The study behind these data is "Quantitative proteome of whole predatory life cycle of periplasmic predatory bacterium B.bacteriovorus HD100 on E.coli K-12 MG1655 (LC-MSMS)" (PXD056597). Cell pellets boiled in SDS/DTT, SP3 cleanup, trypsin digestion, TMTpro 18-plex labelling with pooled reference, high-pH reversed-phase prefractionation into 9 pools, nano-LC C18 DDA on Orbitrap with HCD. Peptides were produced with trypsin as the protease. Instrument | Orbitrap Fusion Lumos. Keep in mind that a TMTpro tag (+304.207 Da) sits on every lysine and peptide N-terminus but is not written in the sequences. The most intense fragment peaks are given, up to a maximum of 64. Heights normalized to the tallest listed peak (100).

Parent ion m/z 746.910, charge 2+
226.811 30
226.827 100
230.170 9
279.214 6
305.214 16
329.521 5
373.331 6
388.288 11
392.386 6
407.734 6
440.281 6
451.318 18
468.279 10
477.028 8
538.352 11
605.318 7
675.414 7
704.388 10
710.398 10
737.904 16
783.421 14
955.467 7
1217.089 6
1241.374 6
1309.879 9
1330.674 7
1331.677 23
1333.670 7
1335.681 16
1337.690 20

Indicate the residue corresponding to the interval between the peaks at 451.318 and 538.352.
A gap of 87.034 fits serine (S), residue mass 87.032.

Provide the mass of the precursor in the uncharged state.
1491.805 Da, calculated as (m/z − 1.00728) × 2.

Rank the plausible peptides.
YLSDGDSK
Confidence: very likely, 95%

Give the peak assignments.
451.318: y1+
538.352: y2+
710.398: y4+
468.279: b1+
783.421: b4+
955.467: b6+
440.281: a1+
737.904: prec-H2O++
305.214: cleaved tag

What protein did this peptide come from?
ABC-type multidrug transporter with fused ATPase and permease domains (Bd2543, Q6MK68), residues 10 to 17.